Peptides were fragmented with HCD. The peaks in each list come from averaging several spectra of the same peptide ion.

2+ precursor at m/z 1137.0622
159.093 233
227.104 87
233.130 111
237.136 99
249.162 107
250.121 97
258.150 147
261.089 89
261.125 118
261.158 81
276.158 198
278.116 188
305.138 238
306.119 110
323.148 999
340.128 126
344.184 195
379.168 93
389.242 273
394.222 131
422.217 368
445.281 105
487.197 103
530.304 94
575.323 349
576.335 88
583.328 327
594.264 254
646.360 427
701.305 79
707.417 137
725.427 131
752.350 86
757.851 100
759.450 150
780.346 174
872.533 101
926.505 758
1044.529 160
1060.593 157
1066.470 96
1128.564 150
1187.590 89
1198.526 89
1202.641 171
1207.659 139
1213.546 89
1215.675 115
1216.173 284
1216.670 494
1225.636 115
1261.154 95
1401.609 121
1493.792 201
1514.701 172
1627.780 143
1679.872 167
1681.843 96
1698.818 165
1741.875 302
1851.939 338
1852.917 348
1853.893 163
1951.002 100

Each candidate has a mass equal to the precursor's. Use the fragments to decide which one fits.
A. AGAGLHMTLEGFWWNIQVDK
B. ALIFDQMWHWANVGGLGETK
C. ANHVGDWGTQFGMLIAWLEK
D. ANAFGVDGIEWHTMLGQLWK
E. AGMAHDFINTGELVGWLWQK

Chosen: C (ANHVGDWGTQFGMLIAWLEK). Matched fragment ions of the b and y series: 0 for A, 1 for B, 24 for C, 1 for D and 1 for E.

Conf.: 99%
Fragment ions: 159.093 imm(W), 237.136 int HV, 258.150 y2-H2O, 276.158 y2, 305.138 b3-H2O, 306.119 b3-NH3, 323.148 b3, 389.242 y3, 394.222 a4, 422.217 b4, 575.323 y4, 576.335 y4 isotope, 594.264 b6, 646.360 y5, 701.305 b13 2+, 752.350 a7, 757.851 b14 2+, 759.450 y6, 780.346 b7, 872.533 y7, 1044.529 y18 2+, 1060.593 y9, 1066.470 b10, 1128.564 prec-NH3 2+, 1207.659 y10, 1213.546 b11, 1401.609 b13, 1493.792 y13, 1514.701 b14, 1627.780 b15, 1679.872 y14, 1698.818 b16, 1951.002 y17